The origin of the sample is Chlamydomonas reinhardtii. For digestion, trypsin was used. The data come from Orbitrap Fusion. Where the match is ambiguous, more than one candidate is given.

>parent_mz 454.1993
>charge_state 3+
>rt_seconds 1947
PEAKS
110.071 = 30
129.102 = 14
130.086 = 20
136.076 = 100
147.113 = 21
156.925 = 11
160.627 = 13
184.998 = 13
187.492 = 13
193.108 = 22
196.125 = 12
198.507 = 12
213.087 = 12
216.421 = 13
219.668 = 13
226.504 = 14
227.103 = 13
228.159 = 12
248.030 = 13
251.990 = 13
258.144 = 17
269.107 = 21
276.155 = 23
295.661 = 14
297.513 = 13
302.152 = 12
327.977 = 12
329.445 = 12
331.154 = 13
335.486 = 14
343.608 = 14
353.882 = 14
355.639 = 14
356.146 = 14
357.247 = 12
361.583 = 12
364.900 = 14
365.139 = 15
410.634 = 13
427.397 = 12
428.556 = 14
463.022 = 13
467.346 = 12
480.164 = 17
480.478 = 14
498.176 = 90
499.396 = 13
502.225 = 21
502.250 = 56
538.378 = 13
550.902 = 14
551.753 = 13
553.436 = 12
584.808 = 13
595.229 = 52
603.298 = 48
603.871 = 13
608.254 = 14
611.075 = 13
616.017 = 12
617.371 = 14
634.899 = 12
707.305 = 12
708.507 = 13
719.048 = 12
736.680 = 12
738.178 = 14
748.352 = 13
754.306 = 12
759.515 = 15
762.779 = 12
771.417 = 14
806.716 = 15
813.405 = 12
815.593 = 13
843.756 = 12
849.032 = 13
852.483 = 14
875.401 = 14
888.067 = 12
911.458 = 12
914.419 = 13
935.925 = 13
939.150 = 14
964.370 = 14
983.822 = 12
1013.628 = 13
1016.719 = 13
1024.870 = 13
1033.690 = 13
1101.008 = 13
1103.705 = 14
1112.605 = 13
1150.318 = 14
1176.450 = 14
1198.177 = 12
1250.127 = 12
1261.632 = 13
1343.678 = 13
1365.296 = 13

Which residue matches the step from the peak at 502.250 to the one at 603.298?
Difference 101.048, in line with threonine (T) (residue mass 101.048).

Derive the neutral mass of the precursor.
With 1.00728 as the proton mass, (m/z − 1.00728) × 3 = 1359.576 Da.

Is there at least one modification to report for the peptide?
No reportable modification.

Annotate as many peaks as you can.
147.113 (y1), 276.155 (y2), 502.250 (y4), 603.298 (y5), 302.152 (y5^2), 269.107 (b2), 498.176 (b4), 595.229 (b5), 129.102 (y1-H2O), 130.086 (y1-NH3), 258.144 (y2-H2O), 748.352 (y6-H2O), 365.139 (b3-H2O), 480.164 (b4-H2O), 356.146 (internal-PEE), 110.071 (imm. H), 136.076 (imm. Y)

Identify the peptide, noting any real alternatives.
1) HMNDPYTPEEK | confident, 99%

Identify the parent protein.
coproporphyrinogen oxidase (Cpx1, Q9S7V1), residues 285 to 295 (not unique: other genes encoding it, 1).